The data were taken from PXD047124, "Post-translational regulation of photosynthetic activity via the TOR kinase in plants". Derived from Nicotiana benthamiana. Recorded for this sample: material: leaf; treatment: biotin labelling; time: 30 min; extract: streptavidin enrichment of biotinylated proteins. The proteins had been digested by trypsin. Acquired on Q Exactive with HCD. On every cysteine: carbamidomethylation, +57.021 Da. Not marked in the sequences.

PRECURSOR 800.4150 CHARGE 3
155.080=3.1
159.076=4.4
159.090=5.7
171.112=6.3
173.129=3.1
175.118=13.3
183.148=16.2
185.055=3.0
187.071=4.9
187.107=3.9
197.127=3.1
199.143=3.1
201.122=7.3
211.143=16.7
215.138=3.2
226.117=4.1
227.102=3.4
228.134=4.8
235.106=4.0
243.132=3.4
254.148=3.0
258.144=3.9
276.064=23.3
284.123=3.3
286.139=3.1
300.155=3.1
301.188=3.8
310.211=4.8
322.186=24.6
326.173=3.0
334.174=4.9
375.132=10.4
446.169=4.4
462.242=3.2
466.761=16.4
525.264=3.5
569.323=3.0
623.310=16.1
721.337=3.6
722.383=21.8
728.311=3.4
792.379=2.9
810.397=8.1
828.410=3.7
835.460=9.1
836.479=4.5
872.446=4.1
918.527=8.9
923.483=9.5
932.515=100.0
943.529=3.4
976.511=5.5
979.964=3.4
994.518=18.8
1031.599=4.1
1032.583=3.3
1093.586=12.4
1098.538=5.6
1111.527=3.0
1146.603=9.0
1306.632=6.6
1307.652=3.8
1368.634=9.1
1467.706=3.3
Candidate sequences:
1. AADGPLN[Deamidated]GILAVCDVPLVSVDFR: 0.95
Molecular formula: C106H171N27O34S
Bond coverage: 13 of 22
Precursor neutral mass: 2398.223 Da
Fragment annotation:
y1	175.118
y2	322.186
y5	623.310
y6	722.383
y7	835.460
y8	932.515
y8^2+	466.761
y9	1031.599
y10	1146.603
y11	1306.632
b6	525.264
b9	810.397
b10	923.483
b11	994.518
b12	1093.586
b14	1368.634
b15	1467.706
b9-18	792.379
b11-18	976.511
internal GP	155.080
internal AD-28	159.076
internal GI	171.112
internal PL-28	183.148
internal AD	187.071
internal VS	187.107
internal VP	197.127
internal PL	211.143
internal CD	276.064
internal LN[Deamidated]G	286.139
internal VPL	310.211
internal VCD	375.132
internal AVCD	446.169